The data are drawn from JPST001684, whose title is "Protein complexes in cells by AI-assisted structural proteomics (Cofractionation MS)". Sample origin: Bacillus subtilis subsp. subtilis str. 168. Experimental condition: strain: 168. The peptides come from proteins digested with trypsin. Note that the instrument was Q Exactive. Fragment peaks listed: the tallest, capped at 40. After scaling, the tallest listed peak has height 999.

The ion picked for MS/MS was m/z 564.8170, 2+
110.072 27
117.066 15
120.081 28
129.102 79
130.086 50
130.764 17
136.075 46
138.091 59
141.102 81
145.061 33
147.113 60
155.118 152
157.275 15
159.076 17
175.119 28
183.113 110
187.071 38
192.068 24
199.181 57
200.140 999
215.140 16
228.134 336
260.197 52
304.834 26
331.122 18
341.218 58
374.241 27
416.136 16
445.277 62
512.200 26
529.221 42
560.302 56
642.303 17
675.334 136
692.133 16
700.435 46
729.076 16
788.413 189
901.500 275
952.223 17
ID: NIILDDANLK
Certainty: 0.99
PTMs: none
Error: +0.7 ppm
Share of listed intensity explained: 72%
Backbone bonds with an ion: 8 of 9
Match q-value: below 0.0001
Protein match: Major biofilm matrix component (tasA, P54507)
Residues: 127-136
Species: Bacillus subtilis
Precursor neutral mass: 1127.619 Da
Order not fixed by the main ion series: N1-I2
Annotation: 147.113 (y1), 260.197 (y2), 374.241 (y3), 445.277 (y4), 560.302 (y5), 675.334 (y6), 788.413 (y7), 901.500 (y8), 228.134 (b2), 341.218 (b3), 129.102 (y1-H2O), 130.086 (y1-NH3), 200.140 (a2), 159.076 (internal-DA-CO), 187.071 (internal-DA)